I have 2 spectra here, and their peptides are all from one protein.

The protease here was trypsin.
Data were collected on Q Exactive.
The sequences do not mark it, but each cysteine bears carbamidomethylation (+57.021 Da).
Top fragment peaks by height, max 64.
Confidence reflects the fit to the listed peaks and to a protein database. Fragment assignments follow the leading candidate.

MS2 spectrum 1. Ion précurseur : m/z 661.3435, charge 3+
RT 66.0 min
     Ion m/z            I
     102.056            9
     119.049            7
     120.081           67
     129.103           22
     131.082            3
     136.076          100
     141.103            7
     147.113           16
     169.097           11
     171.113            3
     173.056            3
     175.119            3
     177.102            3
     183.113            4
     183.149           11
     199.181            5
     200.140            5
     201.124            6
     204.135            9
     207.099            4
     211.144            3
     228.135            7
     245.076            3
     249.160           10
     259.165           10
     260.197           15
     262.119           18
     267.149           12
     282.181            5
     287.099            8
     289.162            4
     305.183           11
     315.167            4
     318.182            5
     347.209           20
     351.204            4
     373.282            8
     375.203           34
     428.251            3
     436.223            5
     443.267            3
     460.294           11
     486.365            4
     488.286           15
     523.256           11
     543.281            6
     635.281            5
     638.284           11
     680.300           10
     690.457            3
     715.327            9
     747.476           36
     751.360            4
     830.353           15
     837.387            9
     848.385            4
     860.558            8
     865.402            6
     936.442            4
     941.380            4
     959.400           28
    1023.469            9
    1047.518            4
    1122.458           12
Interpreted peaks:
  147.11 y1
  260.20 y2
  373.28 y3
  486.37 y4
  690.46 y6
  747.48 y7
  860.56 y8
  200.14 b2
  315.17 b3
  428.25 b4
  543.28 b5
  715.33 b7
  830.35 b8
  959.40 b9
  1122.46 b10
  129.10 y1-H2O
  183.11 b2-NH3
  941.38 b9-H2O
  171.11 int(LG)
  173.06 int(DG)
  228.14 int(LGG)
  245.08 int(DE)
  262.12 int(GGF)
  318.18 int(GFI)
  375.20 int(LGGF)
  102.06 E immonium
  120.08 F immonium
  136.08 Y immonium
Likeliest peptide: KADLDGDDEYLGGFIILK, secure, 99%
Probable second peptide in the scan: FFDGNVPALSANLDSMTGK (3+, m/z 661.99): y2 204.14, y3 305.18, y4 436.22, y5 523.26, y6 638.28, b6 680.30, y9 936.44

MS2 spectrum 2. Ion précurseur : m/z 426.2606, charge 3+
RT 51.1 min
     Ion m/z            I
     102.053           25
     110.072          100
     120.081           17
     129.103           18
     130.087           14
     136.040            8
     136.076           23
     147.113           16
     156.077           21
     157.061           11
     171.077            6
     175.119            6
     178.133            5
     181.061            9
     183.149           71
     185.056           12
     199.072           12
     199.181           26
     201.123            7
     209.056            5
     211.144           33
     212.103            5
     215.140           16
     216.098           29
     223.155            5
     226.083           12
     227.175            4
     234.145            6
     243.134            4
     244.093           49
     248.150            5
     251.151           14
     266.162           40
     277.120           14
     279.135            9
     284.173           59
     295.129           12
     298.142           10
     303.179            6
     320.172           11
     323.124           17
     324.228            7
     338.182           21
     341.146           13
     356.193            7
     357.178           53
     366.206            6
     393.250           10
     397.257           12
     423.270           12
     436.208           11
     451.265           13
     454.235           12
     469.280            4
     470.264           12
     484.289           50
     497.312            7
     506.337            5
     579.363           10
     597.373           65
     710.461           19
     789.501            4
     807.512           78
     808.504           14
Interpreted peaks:
  147.11 y1
  284.17 y2
  397.26 y3
  484.29 y4
  597.37 y5
  710.46 y6
  807.51 y7
  244.09 b2
  357.18 b3
  470.26 b4
  129.10 y1-H2O
  130.09 y1-NH3
  266.16 y2-H2O
  579.36 y5-H2O
  789.50 y7-H2O
  226.08 b2-H2O
  216.10 a2
  183.15 int(IP-CO)
  199.18 int(II-CO)
  201.12 int(IS)
  211.14 int(IP)
  215.14 int(EI-CO)
  223.16 int(LH-CO)
  227.18 int(II)
  243.13 int(EI)
  251.15 int(LH)
  320.17 int(SLH-H2O)
  324.23 int(IIP)
  338.18 int(SLH)
  451.27 int(ISLH)
  110.07 H immonium
Likeliest peptide: NEIIPIISLHK, secure, 99%

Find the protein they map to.
Chemotaxis protein CheW (HMPREF9195_01884, A0AA87NQJ6, Treponema medium).

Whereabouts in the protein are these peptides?
NEIIPIISLHK (54-64), KADLDGDDEYLGGFIILK (70-87).

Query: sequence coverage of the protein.
The coverage comes to 29 of 157 residues, or 18%.